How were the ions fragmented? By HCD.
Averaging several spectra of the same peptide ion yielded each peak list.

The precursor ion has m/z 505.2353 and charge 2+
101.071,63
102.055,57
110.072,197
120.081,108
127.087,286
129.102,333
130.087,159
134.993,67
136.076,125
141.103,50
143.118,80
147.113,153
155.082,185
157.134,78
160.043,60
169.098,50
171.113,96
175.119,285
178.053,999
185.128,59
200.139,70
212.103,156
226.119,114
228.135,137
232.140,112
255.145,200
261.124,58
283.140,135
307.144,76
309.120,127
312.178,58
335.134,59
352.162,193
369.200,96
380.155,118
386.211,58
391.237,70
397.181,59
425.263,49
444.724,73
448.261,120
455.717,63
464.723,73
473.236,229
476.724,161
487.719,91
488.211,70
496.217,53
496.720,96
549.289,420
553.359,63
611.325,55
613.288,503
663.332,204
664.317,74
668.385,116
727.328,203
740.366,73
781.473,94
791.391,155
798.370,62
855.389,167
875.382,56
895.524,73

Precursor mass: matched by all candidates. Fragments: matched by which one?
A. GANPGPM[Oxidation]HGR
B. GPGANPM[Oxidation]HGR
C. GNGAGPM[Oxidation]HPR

Answer: B (GPGANPM[Oxidation]HGR). Per candidate, the matched b and y ions number 7 for A, 13 for B and 2 for C.

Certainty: almost certain
Matched peaks:
175.119  y1
232.140  y2
369.200  y3
613.288  y5
307.144  y5^2
727.328  y6
798.370  y7
855.389  y8
476.724  y9^2
155.082  b2
212.103  b3
283.140  b4
397.181  b5
549.289  y5-CH4SO
663.332  y6-CH4SO
791.391  y8-CH4SO
444.724  y9-CH4SO^2
380.155  b5-NH3
127.087  a2
255.145  a4
473.236  precursor-CH4SO^2
496.720  precursor-NH3^2
226.119  internal PGA
110.072  Imm-H